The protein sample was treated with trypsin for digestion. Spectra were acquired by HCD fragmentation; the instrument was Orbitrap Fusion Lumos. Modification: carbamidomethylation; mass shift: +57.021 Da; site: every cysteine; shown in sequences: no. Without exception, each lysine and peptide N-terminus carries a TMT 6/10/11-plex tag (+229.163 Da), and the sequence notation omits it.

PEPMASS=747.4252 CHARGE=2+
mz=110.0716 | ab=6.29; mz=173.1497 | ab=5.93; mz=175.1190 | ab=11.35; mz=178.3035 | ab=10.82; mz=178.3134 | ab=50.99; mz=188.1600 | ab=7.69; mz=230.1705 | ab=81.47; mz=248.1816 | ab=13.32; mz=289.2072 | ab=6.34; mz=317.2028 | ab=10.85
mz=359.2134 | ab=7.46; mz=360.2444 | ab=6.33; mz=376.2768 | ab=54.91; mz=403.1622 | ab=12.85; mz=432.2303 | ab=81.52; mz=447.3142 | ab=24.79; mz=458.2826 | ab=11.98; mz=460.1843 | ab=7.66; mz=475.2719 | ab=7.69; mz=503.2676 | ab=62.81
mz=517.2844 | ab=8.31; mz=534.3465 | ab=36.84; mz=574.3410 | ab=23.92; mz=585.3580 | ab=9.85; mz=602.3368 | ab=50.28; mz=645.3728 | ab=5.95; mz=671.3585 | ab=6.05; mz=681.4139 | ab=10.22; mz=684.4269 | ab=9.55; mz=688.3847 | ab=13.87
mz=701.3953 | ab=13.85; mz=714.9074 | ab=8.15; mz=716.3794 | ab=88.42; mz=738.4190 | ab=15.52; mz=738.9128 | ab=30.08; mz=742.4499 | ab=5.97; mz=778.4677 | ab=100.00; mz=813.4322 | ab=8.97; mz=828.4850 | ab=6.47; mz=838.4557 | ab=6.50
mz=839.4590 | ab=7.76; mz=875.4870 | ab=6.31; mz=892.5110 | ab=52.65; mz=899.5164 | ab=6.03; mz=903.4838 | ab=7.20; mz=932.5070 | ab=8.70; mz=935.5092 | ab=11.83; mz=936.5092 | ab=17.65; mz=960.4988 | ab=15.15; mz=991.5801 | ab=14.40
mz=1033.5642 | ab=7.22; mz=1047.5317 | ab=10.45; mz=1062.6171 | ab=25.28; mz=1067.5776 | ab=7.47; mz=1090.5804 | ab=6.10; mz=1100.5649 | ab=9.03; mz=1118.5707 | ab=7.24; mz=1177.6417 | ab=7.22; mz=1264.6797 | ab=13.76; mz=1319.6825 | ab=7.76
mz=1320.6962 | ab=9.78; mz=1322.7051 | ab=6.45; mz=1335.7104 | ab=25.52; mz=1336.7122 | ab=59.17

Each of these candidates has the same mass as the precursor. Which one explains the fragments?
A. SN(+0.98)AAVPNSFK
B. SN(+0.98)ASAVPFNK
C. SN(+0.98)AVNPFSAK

Final answer: C, SN(+0.98)AVNPFSAK. The b and y ions that match come to 8 for A, 8 for B and 18 for C.

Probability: 0.99
Assignments:
cleaved tag: 230.1705
a1: 289.2072
b1: 317.2028
y1: 376.2768
b2: 432.2303
y2: 447.3142
a3: 475.2719
b3: 503.2676
y3: 534.3465
a4: 574.3410
b4: 602.3368
y4: 681.4139
a5: 688.3847
b5: 716.3794
prec-H2O(2+): 738.4190
prec-NH3(2+): 738.9128
y5: 778.4677
b6: 813.4322
y6-NH3: 875.4870
y6: 892.5110
a7: 932.5070
b7: 960.4988
y7: 991.5801
b8: 1047.5317
y8: 1062.6171
a9: 1090.5804
b9-H2O: 1100.5649
b9: 1118.5707
y9: 1177.6417